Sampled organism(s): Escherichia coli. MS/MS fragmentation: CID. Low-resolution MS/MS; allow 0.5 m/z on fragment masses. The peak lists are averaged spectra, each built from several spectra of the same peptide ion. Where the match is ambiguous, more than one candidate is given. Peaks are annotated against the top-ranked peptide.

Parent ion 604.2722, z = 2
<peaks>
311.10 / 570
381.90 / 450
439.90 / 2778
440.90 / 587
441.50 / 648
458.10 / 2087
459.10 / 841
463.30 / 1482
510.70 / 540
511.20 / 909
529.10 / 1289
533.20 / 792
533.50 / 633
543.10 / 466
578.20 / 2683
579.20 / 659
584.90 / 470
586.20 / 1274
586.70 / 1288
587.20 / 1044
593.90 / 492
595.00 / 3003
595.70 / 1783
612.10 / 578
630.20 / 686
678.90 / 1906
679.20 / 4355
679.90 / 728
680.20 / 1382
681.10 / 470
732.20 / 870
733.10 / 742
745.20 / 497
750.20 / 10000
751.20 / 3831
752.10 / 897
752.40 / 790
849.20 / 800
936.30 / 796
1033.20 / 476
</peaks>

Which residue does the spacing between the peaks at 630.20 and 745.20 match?
The match is aspartate (D): gap 115.00, residue mass 115.03.

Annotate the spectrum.
463.30: y3+ | 578.20: y4+ | 679.20: y5+ | 750.20: y6+ | 849.20: y7+ | 936.30: y8+ | 533.20: y9++ | 458.10: b5+ | 529.10: b6+ | 630.20: b7+ | 745.20: b8+ | 1033.20: b10+ | 732.20: y6-H2O+ | 511.20: b6-H2O+ | 612.10: b7-H2O+ | 595.00: prec-H2O++ | 459.10: b5+ 13C | 579.20: y4+ 13C | 751.20: y6+ 13C

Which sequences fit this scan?
AAESVATDC(cam)QR - 0.99

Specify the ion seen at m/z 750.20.
Peak at m/z 750.20, assigned y6+: the last 6 residues (ATDCQR), charge 1+.

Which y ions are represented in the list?
y3, y4, y5, y6, y7, y8 and y9.